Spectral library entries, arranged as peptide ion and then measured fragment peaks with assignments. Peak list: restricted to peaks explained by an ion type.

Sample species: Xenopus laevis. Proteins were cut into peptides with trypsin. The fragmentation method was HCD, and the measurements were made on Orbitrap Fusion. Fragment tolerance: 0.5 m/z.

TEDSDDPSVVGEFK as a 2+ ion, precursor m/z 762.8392
129.2	82 = y1-H2O
147.1	30 = y1
203.2	100 = a2
231.1	74 = b2
294.2	34 = y2
346.1	26 = b3
433.1	22 = b4
480.2	32 = y4
546.9	29 = y10++
579.2	34 = y5
862.5	91 = y8
863.5	54 = y8 13C
977.6	24 = y9
1179.5	26 = y11
1294.6	55 = y12
1295.5	41 = y12 13C
ID confidence: 99%